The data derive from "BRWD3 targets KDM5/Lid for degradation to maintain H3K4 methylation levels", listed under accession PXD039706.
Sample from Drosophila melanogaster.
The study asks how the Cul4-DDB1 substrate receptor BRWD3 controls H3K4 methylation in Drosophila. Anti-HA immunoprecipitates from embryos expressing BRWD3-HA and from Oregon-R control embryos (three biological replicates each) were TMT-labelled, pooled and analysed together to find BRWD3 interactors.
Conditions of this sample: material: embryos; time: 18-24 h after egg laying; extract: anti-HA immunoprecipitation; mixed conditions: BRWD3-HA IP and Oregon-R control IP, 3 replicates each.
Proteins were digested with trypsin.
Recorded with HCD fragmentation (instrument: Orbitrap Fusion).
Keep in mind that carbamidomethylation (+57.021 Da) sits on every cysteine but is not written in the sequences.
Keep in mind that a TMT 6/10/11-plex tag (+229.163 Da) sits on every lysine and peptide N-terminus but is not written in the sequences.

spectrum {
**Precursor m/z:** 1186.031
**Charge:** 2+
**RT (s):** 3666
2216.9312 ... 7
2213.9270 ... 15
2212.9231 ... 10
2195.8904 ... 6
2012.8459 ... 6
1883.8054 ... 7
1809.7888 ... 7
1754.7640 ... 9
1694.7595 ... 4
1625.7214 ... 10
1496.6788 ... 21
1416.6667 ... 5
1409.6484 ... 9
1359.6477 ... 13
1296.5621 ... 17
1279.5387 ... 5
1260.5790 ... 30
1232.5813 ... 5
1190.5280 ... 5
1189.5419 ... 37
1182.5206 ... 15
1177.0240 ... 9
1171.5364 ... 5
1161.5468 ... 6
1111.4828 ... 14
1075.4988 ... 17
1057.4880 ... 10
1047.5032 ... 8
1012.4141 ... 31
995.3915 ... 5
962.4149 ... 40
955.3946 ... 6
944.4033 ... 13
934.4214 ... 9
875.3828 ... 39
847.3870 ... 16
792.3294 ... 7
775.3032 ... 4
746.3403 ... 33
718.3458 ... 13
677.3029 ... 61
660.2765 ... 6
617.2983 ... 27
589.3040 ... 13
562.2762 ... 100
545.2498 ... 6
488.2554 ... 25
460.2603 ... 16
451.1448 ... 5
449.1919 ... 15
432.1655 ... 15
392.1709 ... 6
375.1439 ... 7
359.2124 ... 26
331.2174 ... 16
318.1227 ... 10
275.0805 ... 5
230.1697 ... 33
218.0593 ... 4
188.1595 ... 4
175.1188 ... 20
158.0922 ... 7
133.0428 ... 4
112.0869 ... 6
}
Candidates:
1. EEEEESLNAVGYDDIGGCR - 99%
Modified residues: only the fixed ones
Formula: C94[13C]4H152N25[15N]O40S
Calculated mass: 2370.0484 Da
Bonds covered: 17 of 18
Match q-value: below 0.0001
Order not shown by the fragments: G17-C18
Fragment assignments: 112.0869: immonium R-NH3; 133.0428: immonium C(cam); 158.0922: y1-NH3; 175.1188: y1; 218.0593: internal GC; 230.1697: whole tag; 275.0805: internal GGC; 318.1227: y2-NH3; 331.2174: a1; 359.2124: b1; 375.1439: y3-NH3; 392.1709: y3; 432.1655: y4-NH3; 449.1919: y4; 451.1448: internal GYDD; 460.2603: a2; 488.2554: b2; 545.2498: y5-NH3; 562.2762: y5; 589.3040: a3; 617.2983: b3; 660.2765: y6-NH3; 677.3029: y6; 718.3458: a4; 746.3403: b4; 775.3032: y7-NH3; 792.3294: y7; 847.3870: a5; 875.3828: b5; 934.4214: a6; 944.4033: b6-H2O; 955.3946: y8; 962.4149: b6; 995.3915: y9-NH3; 1012.4141: y9; 1047.5032: a7; 1057.4880: b7-H2O; 1075.4988: b7; 1111.4828: y10; 1161.5468: a8; 1171.5364: b8-H2O; 1177.0240: precursor-H2O++; 1182.5206: y11; 1189.5419: b8; 1232.5813: a9; 1260.5790: b9; 1279.5387: y12-NH3; 1296.5621: y12; 1359.6477: b10; 1409.6484: y13; 1416.6667: b11; 1496.6788: y14; 1625.7214: y15; 1694.7595: b13; 1754.7640: y16; 1809.7888: b14; 1883.8054: y17; 2012.8459: y18